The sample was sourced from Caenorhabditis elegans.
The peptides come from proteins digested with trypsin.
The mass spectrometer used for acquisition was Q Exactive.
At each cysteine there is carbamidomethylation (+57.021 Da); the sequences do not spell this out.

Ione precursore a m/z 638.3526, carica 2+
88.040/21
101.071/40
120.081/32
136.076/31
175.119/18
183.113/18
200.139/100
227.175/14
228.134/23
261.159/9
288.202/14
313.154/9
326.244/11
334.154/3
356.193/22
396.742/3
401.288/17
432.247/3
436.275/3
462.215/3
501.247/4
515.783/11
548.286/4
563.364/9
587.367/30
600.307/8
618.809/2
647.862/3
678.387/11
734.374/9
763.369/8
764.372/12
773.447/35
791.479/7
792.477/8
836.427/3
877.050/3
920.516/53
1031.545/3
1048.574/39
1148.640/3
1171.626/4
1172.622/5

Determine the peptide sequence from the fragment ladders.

The precursor at m/z 638.3526, charge 2+, has a neutral mass of 1274.691 Da.

y fragments, read from the C-terminus, starting with one water and one proton (19.018):
y1 175.119: +156.101 = R
y2 288.202: +113.083 = L/I
y3 401.288: +113.086 = L/I
y4 587.367: +186.079 = W
y5 773.447: +186.080 = W
y6 920.516: +147.069 = F
y7 1048.574: +128.058 = Q
What is left from the last y ion to MH+: 227.12 = a gap that fits A + R, or L/I + N, or Q + V (order open)

b ions: N-terminus first, starting mass one proton (1.007):
b2 228.134: +227.127 = a gap that fits A + R, or L/I + N, or Q + V (order open)
b3 356.193: +128.059 = Q

The steps fix {227.127}QFWWLLR, where a mass stands for residues that they leave open. L is written for L/I.

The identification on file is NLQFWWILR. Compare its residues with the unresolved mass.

NL weighs 227.127, for the gap of 227.127.
Total: 1274.692 Da calculated, 1274.691 Da from the precursor.

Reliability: high
Marked peaks: a2 at 200.139; y6 at 920.516; imm Q at 101.071; y7 at 1048.574; y5 at 773.447; imm F at 120.081; y4 at 587.367; b2 at 228.134; b3 at 356.193; y1 at 175.119; y3 at 401.288; y2 at 288.202; internal IL at 227.175; internal FW at 334.154; y7-NH3 at 1031.545; internal QFW at 462.215